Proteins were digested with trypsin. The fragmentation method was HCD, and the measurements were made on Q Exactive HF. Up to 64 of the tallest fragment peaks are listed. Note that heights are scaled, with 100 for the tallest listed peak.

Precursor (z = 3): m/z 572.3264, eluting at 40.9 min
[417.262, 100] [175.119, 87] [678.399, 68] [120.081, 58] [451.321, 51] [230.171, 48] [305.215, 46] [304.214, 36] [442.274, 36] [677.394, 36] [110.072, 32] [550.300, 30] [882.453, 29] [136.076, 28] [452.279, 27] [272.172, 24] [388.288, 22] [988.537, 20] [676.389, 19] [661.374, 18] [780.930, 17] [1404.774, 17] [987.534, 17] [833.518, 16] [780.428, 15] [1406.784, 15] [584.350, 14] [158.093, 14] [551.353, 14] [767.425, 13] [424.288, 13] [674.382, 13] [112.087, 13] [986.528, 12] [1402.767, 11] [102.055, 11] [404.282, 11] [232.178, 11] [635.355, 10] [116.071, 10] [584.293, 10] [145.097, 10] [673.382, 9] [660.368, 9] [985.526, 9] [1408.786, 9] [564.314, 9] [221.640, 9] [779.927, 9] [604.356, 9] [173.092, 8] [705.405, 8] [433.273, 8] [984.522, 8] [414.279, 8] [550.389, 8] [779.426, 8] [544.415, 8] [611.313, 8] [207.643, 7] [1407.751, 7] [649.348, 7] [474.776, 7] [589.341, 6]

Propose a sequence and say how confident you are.
- (tmtpro)-FVTDDPEK(tmtpro)R (prob. 0.99)

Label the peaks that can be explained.
y1 = 175.12, y2^2 = 304.21, y4 = 833.52, y4^2 = 417.26, y5^2 = 474.78, b1 = 452.28, b2 = 551.35, b4 = 767.43, b5 = 882.45, y1-17 = 158.09, a1 = 424.29, E immonium = 102.06, R-17 immonium = 112.09, F immonium = 120.08, tag ion = 305.22

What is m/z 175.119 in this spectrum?
The m/z 175.119 peak is y1, meaning the last residue (R), charge 1+.

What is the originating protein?
Very-long-chain aldehyde decarbonylase CER1 (CER1, F4HVY0), residues 35 to 43 (not unique: other genes encoding it, 3).

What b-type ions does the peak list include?
b1, b2, b4 and b5.

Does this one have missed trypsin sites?
1, located after K8.